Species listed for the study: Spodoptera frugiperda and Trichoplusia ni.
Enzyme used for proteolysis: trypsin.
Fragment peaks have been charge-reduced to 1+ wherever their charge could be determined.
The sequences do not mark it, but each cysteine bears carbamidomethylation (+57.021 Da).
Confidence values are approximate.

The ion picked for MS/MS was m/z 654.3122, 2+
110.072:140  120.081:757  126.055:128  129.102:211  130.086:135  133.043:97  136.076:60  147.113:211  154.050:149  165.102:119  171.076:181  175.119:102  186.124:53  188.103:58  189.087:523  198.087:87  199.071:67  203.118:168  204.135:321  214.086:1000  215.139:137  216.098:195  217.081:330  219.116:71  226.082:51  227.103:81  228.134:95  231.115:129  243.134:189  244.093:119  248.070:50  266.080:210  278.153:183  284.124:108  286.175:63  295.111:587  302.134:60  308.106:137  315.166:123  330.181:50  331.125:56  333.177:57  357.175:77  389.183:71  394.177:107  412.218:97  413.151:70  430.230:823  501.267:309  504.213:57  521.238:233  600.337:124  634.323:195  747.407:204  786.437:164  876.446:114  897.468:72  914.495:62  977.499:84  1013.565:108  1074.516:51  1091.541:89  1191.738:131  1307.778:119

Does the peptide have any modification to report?
No, there is none to report.

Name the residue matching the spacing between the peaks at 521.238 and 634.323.
The gap equals 113.085 and corresponds to leucine or isoleucine (L/I), which has a residue mass of 113.084.

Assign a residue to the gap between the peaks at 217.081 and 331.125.
The separation is 114.044, consistent with asparagine (N) at residue mass 114.043.

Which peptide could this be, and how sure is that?
- SENTELLNEMK: 0.99

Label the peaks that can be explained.
y1-H2O: 129.102
y1-NH3: 130.086
y1: 147.113
a2: 189.087
b2-H2O: 199.071
b2: 217.081
y2: 278.153
b3: 331.125
int LNE: 357.175
y3-H2O: 389.183
y4-NH3: 504.213
y4: 521.238
y5: 634.323
y6: 747.407
y7: 876.446
y8: 977.499
y9-NH3: 1074.516
y9: 1091.541

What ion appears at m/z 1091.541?
m/z 1091.541 is due to y9, that is, the last 9 residues (NTELLNEMK), charge 1+.

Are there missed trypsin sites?
Missed cleavages: none.

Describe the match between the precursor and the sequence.
Since the calculated m/z is 654.3110, the error works out to +1.8 ppm.

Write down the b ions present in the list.
b2 and b3.